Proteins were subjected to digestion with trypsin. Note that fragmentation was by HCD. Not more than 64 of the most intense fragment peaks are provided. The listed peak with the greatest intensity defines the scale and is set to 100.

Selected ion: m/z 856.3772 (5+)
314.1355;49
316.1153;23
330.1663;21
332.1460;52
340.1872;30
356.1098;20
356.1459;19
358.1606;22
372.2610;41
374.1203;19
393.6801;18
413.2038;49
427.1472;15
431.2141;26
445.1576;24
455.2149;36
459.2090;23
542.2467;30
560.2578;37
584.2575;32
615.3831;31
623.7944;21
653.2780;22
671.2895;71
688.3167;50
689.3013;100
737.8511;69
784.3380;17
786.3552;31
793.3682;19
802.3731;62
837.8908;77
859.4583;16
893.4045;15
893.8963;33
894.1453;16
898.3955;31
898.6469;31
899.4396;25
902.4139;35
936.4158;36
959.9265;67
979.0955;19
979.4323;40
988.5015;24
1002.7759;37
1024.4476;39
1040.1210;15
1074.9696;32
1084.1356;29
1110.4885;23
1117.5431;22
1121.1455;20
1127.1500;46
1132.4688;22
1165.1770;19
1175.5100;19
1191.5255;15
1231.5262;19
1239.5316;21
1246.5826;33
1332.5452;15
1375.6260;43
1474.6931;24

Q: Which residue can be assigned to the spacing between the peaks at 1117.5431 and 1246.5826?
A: The gap is 129.0395, which matches glutamate (E), residue mass 129.0426.

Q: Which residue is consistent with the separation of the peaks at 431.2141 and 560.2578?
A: With a residue mass of 129.0426, glutamate (E) matches the gap of 129.0437.

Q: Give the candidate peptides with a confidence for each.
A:
1. TETVEEPIEDEAEAEKEEATEDEAEVEEEEEDKDKPK, very strong, 98%

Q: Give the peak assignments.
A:
- 314.1355: b3-18
- 316.1153: int(DEA)
- 330.1663: int(ETV)
- 332.1460: b3
- 340.1872: int(EPI)
- 356.1098: int(EDE-18)
- 356.1459: int(EEP)
- 358.1606: int(VEE)
- 372.2610: y3
- 374.1203: int(EDE)
- 413.2038: b4-18
- 431.2141: b4
- 445.1576: int(EDEA)
- 455.2149: int(VEEP)
- 459.2090: y11^3+
- 542.2467: b5-18
- 560.2578: b5
- 584.2575: int(PIEDE)
- 615.3831: y5
- 623.7944: y10^2+
- 671.2895: b6-18
- 688.3167: y11^2+
- 689.3013: b6
- 737.8511: y12^2+
- 786.3552: b7
- 793.3682: y13-18^2+
- 802.3731: y13^2+
- 837.8908: y14^2+
- 859.4583: y7
- 893.4045: y15-18^2+
- 893.8963: y15-17^2+
- 899.4396: b8
- 902.4139: y15^2+
- 959.9265: y16^2+
- 979.0955: y25^3+
- 979.4323: y25^3+ isotope
- 988.5015: y8
- 1002.7759: y26^3+
- 1024.4476: y17^2+
- 1074.9696: y18^2+
- 1084.1356: y28^3+
- 1110.4885: y19^2+
- 1117.5431: y9
- 1127.1500: y29^3+
- 1239.5316: y21^2+
- 1246.5826: y10
- 1375.6260: y11
- 1474.6931: y12

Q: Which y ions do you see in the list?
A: y3, y5, y7, y8, y9, y10, y11, y12, y13, y14, y15, y16, y17, y18, y19, y21, y25, y26, y28 and y29.

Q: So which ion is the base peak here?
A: mz=689.3013; ion=b6; description=the first 6 residues (TETVEE), charge 1+

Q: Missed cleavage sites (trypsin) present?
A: 2 missed: after K16 and K33.

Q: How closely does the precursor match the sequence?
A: Referenced to the computed m/z of 856.3753, the error is +2.2 ppm.